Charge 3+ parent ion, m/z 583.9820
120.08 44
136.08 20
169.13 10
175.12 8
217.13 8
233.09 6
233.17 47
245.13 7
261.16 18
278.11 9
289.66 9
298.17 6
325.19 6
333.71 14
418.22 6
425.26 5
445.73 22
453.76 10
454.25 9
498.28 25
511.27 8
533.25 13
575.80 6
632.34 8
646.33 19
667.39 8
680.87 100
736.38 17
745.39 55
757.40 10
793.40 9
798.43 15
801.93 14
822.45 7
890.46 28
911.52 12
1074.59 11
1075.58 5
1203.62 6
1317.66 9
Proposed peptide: FLEPLEDRFVEVTR
Assignment confidence: 99%
Mods: none
Precursor error: +8.2 ppm
Intensity explained: 52%
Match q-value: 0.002
From protein: Heterodisulfide reductase subunit A (SAMN02745219_00975, A0A1M6DMM5)
Observed mass: 1748.924 Da
Cleavage: one end was not made by the enzyme
Order not fixed by the main ion series: R8-T13
Peak identities:
| m/z | ion |
|---|---|
| 175.12 | y1 |
| 453.76 | y7^2 |
| 511.27 | y8^2 |
| 575.80 | y9^2 |
| 632.34 | y10^2 |
| 680.87 | y11^2 |
| 745.39 | y12^2 |
| 801.93 | y13^2 |
| 261.16 | b2 |
| 736.38 | y12-18^2 |
| 233.17 | a2 |
| 120.08 | Imm-F |

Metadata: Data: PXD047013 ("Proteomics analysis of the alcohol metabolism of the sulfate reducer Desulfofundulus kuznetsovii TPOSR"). Taxonomy: Desulfofundulus sp. TPOSR. Sample conditions: strain: TPOSR (DSM 110707); genome: GCF_011393055.1; material: cells; treatment: lactate (20 mM) as electron donor; time: mid-exponential phase. Cleaved with trypsin. The mass spectrometer used was Orbitrap Exploris 480, with HCD as the fragmentation method.